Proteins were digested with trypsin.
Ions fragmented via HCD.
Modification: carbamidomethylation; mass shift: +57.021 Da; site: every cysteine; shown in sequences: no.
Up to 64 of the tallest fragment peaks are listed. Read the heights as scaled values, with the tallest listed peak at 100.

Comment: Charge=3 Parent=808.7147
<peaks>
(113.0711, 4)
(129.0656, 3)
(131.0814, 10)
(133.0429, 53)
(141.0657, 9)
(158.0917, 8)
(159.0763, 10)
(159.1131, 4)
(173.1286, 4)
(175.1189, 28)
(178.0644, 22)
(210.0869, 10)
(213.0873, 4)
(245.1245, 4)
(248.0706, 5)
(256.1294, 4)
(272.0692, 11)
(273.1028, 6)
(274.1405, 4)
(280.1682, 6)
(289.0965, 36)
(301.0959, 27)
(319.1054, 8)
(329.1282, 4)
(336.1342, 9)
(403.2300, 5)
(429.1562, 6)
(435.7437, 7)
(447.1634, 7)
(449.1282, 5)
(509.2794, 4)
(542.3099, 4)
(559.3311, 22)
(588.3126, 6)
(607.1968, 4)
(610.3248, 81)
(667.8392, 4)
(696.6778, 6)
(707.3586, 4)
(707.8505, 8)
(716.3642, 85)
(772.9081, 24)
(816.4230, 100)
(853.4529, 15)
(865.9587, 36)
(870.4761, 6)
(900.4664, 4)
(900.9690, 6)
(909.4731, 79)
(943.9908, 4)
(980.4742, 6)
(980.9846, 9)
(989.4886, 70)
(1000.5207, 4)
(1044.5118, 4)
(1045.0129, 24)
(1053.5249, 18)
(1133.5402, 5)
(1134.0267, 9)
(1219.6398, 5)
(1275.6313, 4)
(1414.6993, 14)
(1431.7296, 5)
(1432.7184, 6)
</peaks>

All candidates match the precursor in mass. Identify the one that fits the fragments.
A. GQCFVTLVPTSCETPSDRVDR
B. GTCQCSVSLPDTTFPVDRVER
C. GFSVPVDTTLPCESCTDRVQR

(B)
The matched b and y ions number 1 for A, 23 for B and 1 for C.

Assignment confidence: very high
Marked peaks:
816.4230: y14(2+)
716.3642: y12(2+)
610.3248: y10(2+)
909.4731: y16(2+)
989.4886: y17(2+)
133.0429: Imm-C(cam)
289.0965: int(CQ)
865.9587: y15(2+)
175.1189: y1
301.0959: b3-18
772.9081: y13(2+)
1045.0129: y18-17(2+)
559.3311: y4
1053.5249: y18(2+)
853.4529: y7-17
1414.6993: y12-17
159.0763: b2
131.0814: a2
980.9846: y17-17(2+)
141.0657: b2-18
158.0917: y1-17
319.1054: b3
707.8505: y12-17(2+)
447.1634: b4
435.7437: y7(2+)
870.4761: y7
980.4742: y17-18(2+)
429.1562: b4-18
280.1682: y4(2+)
900.9690: y16-18(2+) 13C
449.1282: int(CQC)
1133.5402: y19(2+)
1219.6398: y10
403.2300: y3
248.0706: int(CS)
1431.7296: y12
667.8392: y11(2+)
256.1294: int(SVS-18)
274.1405: int(SVS)
607.1968: b5
1044.5118: y18-18(2+)
1000.5207: y8-17
900.4664: y16-18(2+)
542.3099: y4-17
707.3586: y12-18(2+)
509.2794: y8(2+)
213.0873: int(PD)